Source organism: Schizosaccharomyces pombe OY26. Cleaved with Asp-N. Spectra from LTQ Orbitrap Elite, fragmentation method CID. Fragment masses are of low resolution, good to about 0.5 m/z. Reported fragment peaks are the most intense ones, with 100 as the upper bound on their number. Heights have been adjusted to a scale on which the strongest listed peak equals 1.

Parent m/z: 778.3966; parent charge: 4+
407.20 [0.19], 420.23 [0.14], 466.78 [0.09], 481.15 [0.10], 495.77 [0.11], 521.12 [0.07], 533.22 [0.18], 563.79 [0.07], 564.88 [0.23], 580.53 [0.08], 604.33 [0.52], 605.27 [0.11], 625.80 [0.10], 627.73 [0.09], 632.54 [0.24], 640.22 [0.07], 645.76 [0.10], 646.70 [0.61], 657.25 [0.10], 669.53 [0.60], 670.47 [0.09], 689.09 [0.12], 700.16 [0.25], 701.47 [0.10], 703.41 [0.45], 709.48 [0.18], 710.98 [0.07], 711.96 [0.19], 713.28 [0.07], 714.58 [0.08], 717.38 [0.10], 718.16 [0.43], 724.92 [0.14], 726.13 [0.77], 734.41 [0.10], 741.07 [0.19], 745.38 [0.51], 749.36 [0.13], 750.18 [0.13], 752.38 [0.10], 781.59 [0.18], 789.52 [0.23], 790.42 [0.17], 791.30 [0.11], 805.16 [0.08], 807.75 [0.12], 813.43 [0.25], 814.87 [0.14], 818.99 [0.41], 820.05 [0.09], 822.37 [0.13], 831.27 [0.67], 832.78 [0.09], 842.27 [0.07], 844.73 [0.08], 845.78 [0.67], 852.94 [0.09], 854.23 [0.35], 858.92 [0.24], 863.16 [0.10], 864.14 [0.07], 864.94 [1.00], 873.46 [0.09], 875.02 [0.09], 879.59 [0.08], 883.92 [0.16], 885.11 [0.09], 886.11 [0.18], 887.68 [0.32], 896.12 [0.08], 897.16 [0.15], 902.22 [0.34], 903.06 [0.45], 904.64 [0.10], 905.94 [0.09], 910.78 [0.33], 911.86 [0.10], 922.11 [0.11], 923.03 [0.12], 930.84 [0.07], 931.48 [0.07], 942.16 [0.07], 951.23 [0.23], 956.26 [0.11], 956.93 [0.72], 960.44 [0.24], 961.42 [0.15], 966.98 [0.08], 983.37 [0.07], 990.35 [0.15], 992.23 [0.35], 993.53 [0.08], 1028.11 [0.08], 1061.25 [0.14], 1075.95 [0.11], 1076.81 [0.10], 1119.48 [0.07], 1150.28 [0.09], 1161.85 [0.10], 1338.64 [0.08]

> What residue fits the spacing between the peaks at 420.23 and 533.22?
Measured gap 112.99 versus residue mass 113.08: a match to leucine or isoleucine (L/I).

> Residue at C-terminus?
It is glycine (G).

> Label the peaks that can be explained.
407.20 -> b3 or b6 2+, 420.23 -> y4, 533.22 -> y5, 564.88 -> b9 2+, 604.33 -> y6, 605.27 -> y6 isotope, 640.22 -> b5-NH3, 646.70 -> b10 2+, 657.25 -> b5, 669.53 -> y13 2+, 726.13 -> y14 2+, 789.52 -> y8, 813.43 -> b6, 818.99 -> y22 3+, 831.27 -> b13 2+, 854.23 -> y16 2+, 887.68 -> b14 2+, 910.78 -> y17 2+, 930.84 -> b15 2+, 960.44 -> b7, 961.42 -> b7 isotope, 990.35 -> y10, 992.23 -> y18 2+, 1061.25 -> b17 2+, 1075.95 -> y20 2+, 1119.48 -> y11, 1161.85 -> b19 2+

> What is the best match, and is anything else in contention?
DQYLHRFPAYLQQLSMESNGKAITRSG, fairly confident

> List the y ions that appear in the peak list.
y4, y5, y6, y8, y10, y11, y13, y14, y16, y17, y18, y20 and y22.

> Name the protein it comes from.
Glucose-6-phosphate isomerase (pgi1, P78917), residues 347 to 373.